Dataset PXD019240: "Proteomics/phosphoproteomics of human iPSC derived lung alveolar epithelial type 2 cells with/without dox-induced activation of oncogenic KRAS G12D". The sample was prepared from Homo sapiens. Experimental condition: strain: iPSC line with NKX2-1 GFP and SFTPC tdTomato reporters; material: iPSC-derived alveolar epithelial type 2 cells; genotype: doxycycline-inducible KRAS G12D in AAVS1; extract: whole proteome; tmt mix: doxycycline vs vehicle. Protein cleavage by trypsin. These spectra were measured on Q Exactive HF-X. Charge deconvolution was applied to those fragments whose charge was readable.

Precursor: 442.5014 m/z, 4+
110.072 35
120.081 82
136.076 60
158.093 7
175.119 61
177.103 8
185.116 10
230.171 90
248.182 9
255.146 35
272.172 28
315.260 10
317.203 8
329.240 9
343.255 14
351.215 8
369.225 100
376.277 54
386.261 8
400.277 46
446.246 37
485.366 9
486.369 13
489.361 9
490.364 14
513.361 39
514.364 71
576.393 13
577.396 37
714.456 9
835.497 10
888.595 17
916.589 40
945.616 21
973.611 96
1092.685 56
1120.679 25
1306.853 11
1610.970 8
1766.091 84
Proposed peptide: (tmt)-SEIK(tmt)GFYDPPR
Est. probability: 99%
Mods: a TMT 6/10/11-plex tag on the N-terminus and a TMT 6/10/11-plex tag on K4; Formula: C76[13C]8H129N17[15N]2O22; Precursor error: -0.2 ppm; Explained intensity: 60%; Bond coverage: 8 of 10
Ion assignments:
110.072 35 ?
120.081 82 imm. F
136.076 60 imm. Y
158.093 7 y1-NH3
175.119 61 y1
177.103 8 ?
185.116 10 y3 2+
230.171 90 cleaved tag
248.182 9 ?
255.146 35 y2-NH3
272.172 28 y2
315.260 10 ?
317.203 8 b1
329.240 9 ?
343.255 14 ?
351.215 8 y3-H2O
369.225 100 y3
376.277 54 ?
386.261 8 ?
400.277 46 ?
446.246 37 b2
485.366 9 ?
486.369 13 ?
489.361 9 ?
490.364 14 ?
513.361 39 ?
514.364 71 ?
576.393 13 ?
577.396 37 ?
714.456 9 ?
835.497 10 ?
888.595 17 a4
916.589 40 b4
945.616 21 a5
973.611 96 b5
1092.685 56 a6
1120.679 25 b6
1306.853 11 ?
1610.970 8 ?
1766.091 84 ?